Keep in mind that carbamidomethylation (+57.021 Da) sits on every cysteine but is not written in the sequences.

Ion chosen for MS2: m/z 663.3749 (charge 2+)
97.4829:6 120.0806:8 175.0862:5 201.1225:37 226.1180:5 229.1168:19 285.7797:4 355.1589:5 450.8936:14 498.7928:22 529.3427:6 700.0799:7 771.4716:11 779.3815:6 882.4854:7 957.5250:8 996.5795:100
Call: DITPQELQILR, high
Calculated monoisotopic mass: 1324.7351 Da; Precursor error: +0.1 ppm; Bonds covered: 4 of 10
Interpreted peaks:
996.5795 → y8
201.1225 → a2
498.7928 → y8 2+
229.1168 → b2
771.4716 → y6
529.3427 → y4
355.1589 → int(PQE)
226.1180 → int(PQ)

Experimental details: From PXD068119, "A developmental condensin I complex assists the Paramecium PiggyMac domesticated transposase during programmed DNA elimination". Source species: Paramecium tetraurelia. The study asks how the Paramecium PiggyMac (Pgm) domesticated transposase and its PgmL partners are targeted during programmed DNA elimination. Proximity labelling proteomes of Pgm and PgmL4a revealed condensin I subunits, and immunoprecipitations of a developmental condensin tested its physical links to the cleavage machinery. The digest was prepared with trypsin. Acquired on timsTOF Pro 2.